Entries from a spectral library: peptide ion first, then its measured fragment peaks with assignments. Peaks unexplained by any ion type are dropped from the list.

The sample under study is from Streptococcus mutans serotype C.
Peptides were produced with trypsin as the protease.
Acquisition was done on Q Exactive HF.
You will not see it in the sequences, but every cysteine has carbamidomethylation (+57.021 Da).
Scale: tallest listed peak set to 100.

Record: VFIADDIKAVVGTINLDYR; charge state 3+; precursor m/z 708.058
338.181 | 100 "y2"
219.149 | 80 "a2"
951.491 | 80 "y8"
247.143 | 61 "b2"
1050.552 | 54 "y9"
1220.666 | 43 "y11"
680.335 | 43 "y5"
1149.619 | 30 "y10"
1055.580 | 28 "b10-NH3"
415.182 | 24 "int(IADD)"
894.468 | 23 "y7"
175.119 | 22 "y1"
302.099 | 22 "int(ADD)"
233.165 | 12 "int(FI-CO)"
973.531 | 11 "b9"
1348.741 | 11 "y12"
185.129 | 11 "int(IA)"
793.420 | 10 "y6"
933.473 | 10 "y8-H2O"
187.145 | 7 "int(TI-CO)"
261.160 | 7 "int(FI)"
215.137 | 6 "int(TI)"
Est. probability: 0.99

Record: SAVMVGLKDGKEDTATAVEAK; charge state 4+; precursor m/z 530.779
203.122 | 100 "int(VM-CO)"
231.117 | 51 "int(VM)"
218.150 | 50 "y2"
159.077 | 45 "b2"
816.927 | 34 "y16++"
618.346 | 32 "y6"
866.461 | 28 "y17++"
517.299 | 23 "y5"
329.182 | 22 "y3-H2O"
790.432 | 21 "y8"
689.387 | 20 "y7"
347.193 | 19 "y3"
446.262 | 19 "y4"
905.458 | 19 "y9"
147.113 | 18 "y1"
1334.648 | 15 "y13"
731.874 | 15 "y14++"
1034.502 | 15 "y10"
258.146 | 14 "b3"
171.113 | 14 "int(AV)"
288.139 | 13 "int(MVG)"
932.481 | 10 "y18++ iso1"
414.236 | 10 "int(GLKD)"
1219.618 | 9 "y12"
931.979 | 8 "y18++"
173.092 | 8 "int(TA)"
1016.499 | 7 "y10-H2O"
807.924 | 7 "y16-H2O++"
857.458 | 7 "y17-H2O++"
667.827 | 7 "y13++"
200.140 | 7 "y2-H2O"
302.155 | 6 "int(AVM)"
621.656 | 6 "y18+++"
578.312 | 6 "y17+++ iso1"
401.220 | 6 "int(AVMV)"
654.679 | 5 "y19+++"
300.155 | 5 "int(AVE)"
722.870 | 5 "y14-H2O++"
229.118 | 5 "int(VE)"
577.977 | 5 "y17+++"
788.412 | 4 "y15++"
Est. probability: 0.99